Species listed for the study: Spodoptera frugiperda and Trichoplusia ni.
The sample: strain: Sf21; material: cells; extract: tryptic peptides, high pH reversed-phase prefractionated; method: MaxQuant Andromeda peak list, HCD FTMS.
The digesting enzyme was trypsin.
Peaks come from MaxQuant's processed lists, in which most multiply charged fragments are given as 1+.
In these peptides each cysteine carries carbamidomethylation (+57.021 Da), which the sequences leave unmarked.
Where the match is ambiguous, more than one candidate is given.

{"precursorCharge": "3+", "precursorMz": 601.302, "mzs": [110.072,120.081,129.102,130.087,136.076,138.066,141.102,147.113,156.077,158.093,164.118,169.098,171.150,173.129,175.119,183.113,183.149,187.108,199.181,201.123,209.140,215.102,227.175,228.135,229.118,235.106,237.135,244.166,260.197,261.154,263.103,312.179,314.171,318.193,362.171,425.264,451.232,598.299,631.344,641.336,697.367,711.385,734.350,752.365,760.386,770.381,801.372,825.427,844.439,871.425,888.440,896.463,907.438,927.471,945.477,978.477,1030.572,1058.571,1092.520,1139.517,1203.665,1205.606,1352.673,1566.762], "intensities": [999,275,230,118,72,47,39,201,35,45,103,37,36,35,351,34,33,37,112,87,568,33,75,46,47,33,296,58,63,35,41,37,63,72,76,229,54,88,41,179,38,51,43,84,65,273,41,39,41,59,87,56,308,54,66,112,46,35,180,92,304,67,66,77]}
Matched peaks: 175.119 [y1] | 631.344 [y5] | 760.386 [y6] | 888.440 [y7] | 801.372 [b7] | 158.093 [y1-NH3] | 871.425 [y7-NH3] | 896.463 [b8-H2O]
Assignment: SKQEDNVIQEEDVIR
Match probability: 0.90
Formula: C74H124N22O30 | Calculated mass: 1800.8854 Da | Matched intensity: 10% | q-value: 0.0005 | Taxon: Spodoptera frugiperda